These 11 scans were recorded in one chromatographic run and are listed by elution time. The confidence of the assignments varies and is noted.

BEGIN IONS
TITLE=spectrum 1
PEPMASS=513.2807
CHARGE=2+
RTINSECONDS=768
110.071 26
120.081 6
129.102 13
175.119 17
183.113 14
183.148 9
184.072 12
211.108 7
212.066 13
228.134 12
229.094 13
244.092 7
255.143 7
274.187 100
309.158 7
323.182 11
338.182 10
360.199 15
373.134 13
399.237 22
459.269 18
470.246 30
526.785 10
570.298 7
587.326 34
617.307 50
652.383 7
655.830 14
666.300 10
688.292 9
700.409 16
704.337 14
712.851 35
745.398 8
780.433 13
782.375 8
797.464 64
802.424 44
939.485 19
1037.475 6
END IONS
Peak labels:
175.12 y1+
360.20 y3+
459.27 y4+
587.33 y5+
700.41 y6+
797.46 y7+
399.24 y7++
229.09 b2+
570.30 y5-NH3+
780.43 y7-NH3+
212.07 b2-NH3+
Candidates, best first:
1. NNPIQVGQR [99%]
Elemental formula: C42H72N16O14
Further peaks fit a co-eluting peptide: LNEEIHGKPMDVR (3+, m/z 513.27): b2+ 228.13, y2+ 274.19, y5+ 617.31, y6+ 745.40, y7+ 802.42, y8+ 939.49

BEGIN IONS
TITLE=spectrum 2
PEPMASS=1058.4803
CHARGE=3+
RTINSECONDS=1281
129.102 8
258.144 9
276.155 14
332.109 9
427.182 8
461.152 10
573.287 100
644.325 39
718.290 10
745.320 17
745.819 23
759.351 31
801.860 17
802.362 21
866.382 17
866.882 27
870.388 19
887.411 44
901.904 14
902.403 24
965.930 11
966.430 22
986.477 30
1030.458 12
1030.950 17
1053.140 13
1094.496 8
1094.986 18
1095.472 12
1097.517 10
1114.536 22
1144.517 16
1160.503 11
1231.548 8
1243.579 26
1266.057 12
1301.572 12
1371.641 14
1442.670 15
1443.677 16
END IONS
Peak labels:
276.16 y2+
573.29 y5+
644.33 y6+
759.35 y7+
887.41 y8+
986.48 y9+
1114.54 y10+
1243.58 y11+
1371.64 y12+
1442.67 y13+
332.11 b3+
461.15 b4+
718.29 b6+
1160.50 b10+
1231.55 b11+
745.32 b13++
801.86 b14++
866.38 b15++
901.90 b16++
965.93 b17++
1030.46 b18++
129.10 y1-H2O+
258.14 y2-H2O+
870.39 y8-NH3+
1097.52 y10-NH3+
427.18 internal PAEE
745.82 b13++ isotope
802.36 b14++ isotope
866.88 b15++ isotope
902.40 b16++ isotope
966.43 b17++ isotope
1030.95 b18++ isotope
1443.68 y13+ isotope
Candidates, best first:
1. SDEEKEKNAEAEELEAQEQVQDAPAEEK [99%]
Elemental formula: C129H205N35O58

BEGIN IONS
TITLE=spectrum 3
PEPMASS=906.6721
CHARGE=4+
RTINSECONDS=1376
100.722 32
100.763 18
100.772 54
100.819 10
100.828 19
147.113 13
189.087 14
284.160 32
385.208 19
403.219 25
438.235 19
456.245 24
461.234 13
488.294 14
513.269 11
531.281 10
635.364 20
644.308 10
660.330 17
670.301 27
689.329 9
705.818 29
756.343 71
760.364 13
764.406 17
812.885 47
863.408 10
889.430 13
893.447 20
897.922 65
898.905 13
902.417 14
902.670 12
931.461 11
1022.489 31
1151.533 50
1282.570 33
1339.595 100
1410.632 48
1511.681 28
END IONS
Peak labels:
147.11 y1+
931.46 y8+
438.24 b8++
902.42 p-NH3++++
902.67 p-NH3++++ isotope
Candidates, best first:
1. GLSHKHQSQNHEAMKEIGMTEGMMTQSSHLMK [60%]

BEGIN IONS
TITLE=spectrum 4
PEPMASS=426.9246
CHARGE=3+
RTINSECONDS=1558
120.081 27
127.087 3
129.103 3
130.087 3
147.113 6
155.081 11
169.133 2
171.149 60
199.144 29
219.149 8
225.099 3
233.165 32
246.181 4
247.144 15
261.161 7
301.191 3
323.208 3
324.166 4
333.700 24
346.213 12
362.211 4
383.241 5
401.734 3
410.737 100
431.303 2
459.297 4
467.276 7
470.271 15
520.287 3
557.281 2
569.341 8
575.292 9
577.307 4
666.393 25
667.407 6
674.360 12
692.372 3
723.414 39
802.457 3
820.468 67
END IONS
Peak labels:
147.11 y1+
246.18 y2+
383.24 y3+
470.27 y4+
569.34 y5+
666.39 y6+
333.70 y6++
723.41 y7+
362.21 y7++
820.47 y8+
410.74 y8++
467.28 y9++
199.14 b2+
346.21 b3+
459.30 b4+
129.10 y1-H2O+
130.09 y1-NH3+
802.46 y8-H2O+
401.73 y8-H2O++
171.15 a2+
431.30 a4+
127.09 internal PG-CO
155.08 internal PG
219.15 internal VF-CO
225.10 internal SH
233.17 internal FL-CO
247.14 internal VF
261.16 internal FL
324.17 internal VSH
520.29 internal PVSHV
575.29 internal PGPVSH
120.08 Imm-F
Candidates, best first:
1. VVFLPGPVSHVK [99%]
Elemental formula: C62H99N15O14

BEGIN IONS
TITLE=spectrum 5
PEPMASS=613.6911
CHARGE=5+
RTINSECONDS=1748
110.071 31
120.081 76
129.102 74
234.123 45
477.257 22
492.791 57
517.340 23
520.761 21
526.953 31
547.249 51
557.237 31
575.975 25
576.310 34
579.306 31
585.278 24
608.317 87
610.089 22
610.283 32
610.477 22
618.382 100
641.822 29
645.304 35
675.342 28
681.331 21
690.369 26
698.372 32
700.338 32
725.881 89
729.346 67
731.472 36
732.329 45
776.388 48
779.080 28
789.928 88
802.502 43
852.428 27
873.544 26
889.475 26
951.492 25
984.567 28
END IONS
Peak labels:
520.76 y9++
585.28 y10++
641.82 y11++
698.37 y12++
681.33 y18+++
700.34 y19+++
729.35 y20+++
645.30 b5+
732.33 b6+
557.24 b15+++
129.10 y1-H2O+
610.09 p-H2O^5
610.28 p-NH3^5
110.07 Imm-H
120.08 Imm-F
Candidates, best first:
1. IREMDSFSGHADHGELLEYFDRTGGPK [90%]
Elemental formula: C133H198N38O44S
Further peaks fit a co-eluting peptide: NFKAEVYVLTKEEGGR (3+, m/z 613.99): y5+ 547.25, y6+ 675.34, y7+ 776.39, b7+ 852.43, y8+ 889.48, b8+ 951.49

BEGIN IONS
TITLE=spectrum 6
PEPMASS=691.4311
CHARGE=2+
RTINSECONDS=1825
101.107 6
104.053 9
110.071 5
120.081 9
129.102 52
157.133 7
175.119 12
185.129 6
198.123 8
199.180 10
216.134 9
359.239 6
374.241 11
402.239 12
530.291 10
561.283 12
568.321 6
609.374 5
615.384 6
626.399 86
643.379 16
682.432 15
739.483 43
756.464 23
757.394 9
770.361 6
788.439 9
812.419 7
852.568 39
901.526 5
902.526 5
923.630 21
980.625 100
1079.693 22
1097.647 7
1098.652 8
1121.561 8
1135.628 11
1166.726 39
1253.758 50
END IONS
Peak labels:
175.12 y1+
359.24 y3+
626.40 y6+
739.48 y7+
852.57 y8+
980.63 y10+
1079.69 y11+
1166.73 y12+
1253.76 y13+
216.13 b2+
402.24 b4+
530.29 b6+
643.38 b7+
756.46 b8+
609.37 y6-NH3+
198.12 b2-H2O+
101.11 a1+
374.24 a4+
615.38 a7+
157.13 internal AL-CO
185.13 internal AL
Candidates, best first:
1. KSSVGALLPGIAIR [99%]
Elemental formula: C62H112N18O17

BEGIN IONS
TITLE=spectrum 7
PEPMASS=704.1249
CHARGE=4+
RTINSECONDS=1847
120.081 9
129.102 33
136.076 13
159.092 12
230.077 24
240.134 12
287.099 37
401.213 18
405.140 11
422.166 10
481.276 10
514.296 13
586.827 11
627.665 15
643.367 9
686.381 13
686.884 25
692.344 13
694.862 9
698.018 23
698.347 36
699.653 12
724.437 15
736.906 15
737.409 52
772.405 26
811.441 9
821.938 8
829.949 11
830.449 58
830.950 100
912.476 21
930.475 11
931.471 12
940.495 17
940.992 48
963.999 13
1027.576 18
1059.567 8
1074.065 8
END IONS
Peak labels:
1027.58 y9+
514.30 y9++
1074.07 y19++
772.41 y21+++
129.10 y1-H2O+
240.13 b2-H2O+
481.28 b4-H2O+
120.08 Imm-F
Candidates, best first:
1. EKQLPAMDDAFAEKVLPGKNLEELK [60%]

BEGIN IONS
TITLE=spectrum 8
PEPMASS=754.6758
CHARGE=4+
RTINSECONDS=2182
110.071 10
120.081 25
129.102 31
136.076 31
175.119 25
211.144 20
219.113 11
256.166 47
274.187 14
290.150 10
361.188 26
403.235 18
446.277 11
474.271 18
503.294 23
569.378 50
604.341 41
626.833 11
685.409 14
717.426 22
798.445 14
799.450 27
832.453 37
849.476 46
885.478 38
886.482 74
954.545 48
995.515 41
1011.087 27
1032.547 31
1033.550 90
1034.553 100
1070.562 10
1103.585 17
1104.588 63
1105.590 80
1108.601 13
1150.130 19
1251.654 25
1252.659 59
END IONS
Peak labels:
175.12 y1+
503.29 y4+
604.34 y5+
717.43 y6+
832.45 y7+
995.52 y8+
1108.60 y9+
849.48 b17++
954.55 b19++
1011.09 b20++
1150.13 b22++
120.08 b3-H2O++
136.08 Imm-Y
Candidates, best first:
1. GKAGTVTEEKKPVTTVAPLLYDLTSLQR [90%]
Elemental formula: C134H227N35O43
Further peaks fit a co-eluting peptide: AAIFAFSNDPVVVR (2+, m/z 753.41): b3+ 256.17, y2+ 274.19, b4+ 403.24, b5+ 474.27, y5+ 569.38, y7+ 798.45, y8+ 885.48, y9+ 1032.55, y10+ 1103.59

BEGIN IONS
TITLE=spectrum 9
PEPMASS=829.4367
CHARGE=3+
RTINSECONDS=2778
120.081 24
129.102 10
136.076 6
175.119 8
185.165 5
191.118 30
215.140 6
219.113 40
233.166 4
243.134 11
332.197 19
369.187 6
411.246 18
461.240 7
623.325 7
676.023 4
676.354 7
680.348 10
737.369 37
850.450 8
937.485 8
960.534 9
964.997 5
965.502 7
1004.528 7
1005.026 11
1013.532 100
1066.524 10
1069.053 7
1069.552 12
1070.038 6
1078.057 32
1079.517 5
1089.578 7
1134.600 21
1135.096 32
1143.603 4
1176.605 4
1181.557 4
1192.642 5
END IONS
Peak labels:
175.12 y1+
411.25 y3+
623.33 y5+
680.35 y6+
737.37 y7+
369.19 y7++
850.45 y8+
937.49 y9+
1066.52 y10+
1181.56 y11+
965.00 y17++
1013.53 y18++
1078.06 y19++
1134.60 y20++
219.11 b2+
332.20 b3+
461.24 b4+
1192.64 b10+
1004.53 y18-H2O++
1005.03 y18-NH3++
1069.05 y19-H2O++
1069.55 y19-NH3++
191.12 a2+
215.14 internal IE-CO
243.13 internal IE
120.08 Imm-F
965.50 y17++ isotope
1135.10 y20++ isotope
Candidates, best first:
1. AFIEPAFRLFLDESLGGPDHVR [99%]
Elemental formula: C115H172N30O32

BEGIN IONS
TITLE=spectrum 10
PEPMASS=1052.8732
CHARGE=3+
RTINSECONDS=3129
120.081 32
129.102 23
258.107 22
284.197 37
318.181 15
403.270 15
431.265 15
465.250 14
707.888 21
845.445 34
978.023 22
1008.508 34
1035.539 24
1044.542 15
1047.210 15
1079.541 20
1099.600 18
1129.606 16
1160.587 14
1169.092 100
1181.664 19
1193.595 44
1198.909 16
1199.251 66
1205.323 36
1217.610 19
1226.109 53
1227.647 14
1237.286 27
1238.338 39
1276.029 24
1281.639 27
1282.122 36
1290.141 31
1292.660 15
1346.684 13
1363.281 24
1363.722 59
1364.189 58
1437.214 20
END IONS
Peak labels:
845.45 y7+
1008.51 y8+
1079.54 y9+
1193.60 y10+
1292.66 y11+
1169.09 y20++
1226.11 y21++
1290.14 y22++
1437.21 y24++
284.20 b3+
431.27 b4+
129.10 y1-H2O+
1160.59 y20-NH3++
1217.61 y21-NH3++
1281.64 y22-NH3++
403.27 a4+
1047.21 p-NH3+++
318.18 internal GLF
465.25 internal GLFF
120.08 Imm-F
Candidates, best first:
1. IGLFFQNPEATKLFEEVNAYGEELRNK [90%]
Elemental formula: C144H218N36O44

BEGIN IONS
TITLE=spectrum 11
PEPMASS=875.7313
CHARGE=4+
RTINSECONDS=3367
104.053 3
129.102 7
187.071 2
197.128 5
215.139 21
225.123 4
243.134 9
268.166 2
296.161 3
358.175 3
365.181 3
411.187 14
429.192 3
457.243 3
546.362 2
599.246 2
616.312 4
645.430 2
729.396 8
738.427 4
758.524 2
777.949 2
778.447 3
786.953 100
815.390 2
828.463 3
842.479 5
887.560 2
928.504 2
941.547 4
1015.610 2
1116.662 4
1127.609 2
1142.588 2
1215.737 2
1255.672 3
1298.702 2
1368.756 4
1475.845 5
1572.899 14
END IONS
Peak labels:
546.36 y5+
645.43 y6+
887.56 y8+
1015.61 y9+
1116.66 y10+
1215.74 y11+
1475.85 y13+
738.43 y13++
1572.90 y14+
786.95 y14++
243.13 b2+
429.19 b4+
129.10 y1-H2O+
777.95 y14-H2O++
778.45 y14-NH3++
225.12 b2-H2O+
296.16 b3-H2O+
411.19 b4-H2O+
599.25 b6-H2O+
215.14 a2+
187.07 internal AD
358.18 internal PPY
457.24 internal PPYV
104.05 Imm-M
Candidates, best first:
1. ELADMGADAIVIKDMAGLIPPYVTQELVSALKK [90%]
Elemental formula: C157H263N37O48S2

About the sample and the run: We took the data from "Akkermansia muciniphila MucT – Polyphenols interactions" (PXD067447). Sample from Akkermansia muciniphila ATCC BAA-835. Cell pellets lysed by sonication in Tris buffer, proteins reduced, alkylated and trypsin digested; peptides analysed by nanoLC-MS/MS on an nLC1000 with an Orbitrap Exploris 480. Sample details: strain: MucT (ATCC BAA-835); material: cells; medium: basal medium; treatment: vehicle control; time: 12 h. The protease here was trypsin. Measured on Orbitrap Exploris 480 (HCD).